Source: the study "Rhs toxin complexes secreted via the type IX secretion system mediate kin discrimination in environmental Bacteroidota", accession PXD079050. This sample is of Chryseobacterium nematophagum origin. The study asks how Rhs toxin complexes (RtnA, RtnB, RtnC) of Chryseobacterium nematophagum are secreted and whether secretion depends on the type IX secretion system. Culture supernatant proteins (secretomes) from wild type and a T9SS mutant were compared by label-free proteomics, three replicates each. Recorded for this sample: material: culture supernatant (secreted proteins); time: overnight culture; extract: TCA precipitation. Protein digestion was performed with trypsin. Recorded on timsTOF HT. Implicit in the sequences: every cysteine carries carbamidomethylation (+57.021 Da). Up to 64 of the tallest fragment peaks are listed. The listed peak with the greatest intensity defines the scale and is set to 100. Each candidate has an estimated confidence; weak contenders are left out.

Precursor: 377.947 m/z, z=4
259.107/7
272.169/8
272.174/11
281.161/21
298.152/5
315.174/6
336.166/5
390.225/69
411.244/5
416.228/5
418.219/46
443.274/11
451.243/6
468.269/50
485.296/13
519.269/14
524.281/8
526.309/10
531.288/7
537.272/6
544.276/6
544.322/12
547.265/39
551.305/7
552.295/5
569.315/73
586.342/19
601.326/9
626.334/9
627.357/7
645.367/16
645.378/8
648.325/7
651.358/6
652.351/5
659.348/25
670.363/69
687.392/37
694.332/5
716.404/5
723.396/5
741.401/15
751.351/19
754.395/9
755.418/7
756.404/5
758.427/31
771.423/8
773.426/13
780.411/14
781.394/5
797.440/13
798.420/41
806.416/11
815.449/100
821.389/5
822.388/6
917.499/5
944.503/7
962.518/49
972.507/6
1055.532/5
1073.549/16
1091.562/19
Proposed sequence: QIGHE(-h2o)FGATTGRPR - 0.85
Modified residues: dehydration on E5
Molecular formula: C65H101N23O19
Calculated mass: 1507.7644 Da
Intensity explained: 66%
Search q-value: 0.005
Protein's organism: Chryseobacterium nematophagum
Peaks accounted for: 272.17 -> y2, 485.30 -> y4, 586.34 -> y5, 687.39 -> y6, 758.43 -> y7, 815.45 -> y8, 962.52 -> y9, 1073.55 -> y10, 537.27 -> y10(2+), 547.27 -> b5, 694.33 -> b6, 751.35 -> b7, 822.39 -> b8, 411.24 -> y3-17, 468.27 -> y4-17, 569.32 -> y5-17, 670.36 -> y6-17, 741.40 -> y7-17, 797.44 -> y8-18, 798.42 -> y8-17, 944.50 -> y9-18, 1055.53 -> y10-18, 281.16 -> b3-18, 418.22 -> b4-18, 519.27 -> a5, 259.11 -> internal-E(-h2o)F, 416.23 -> internal-TTGR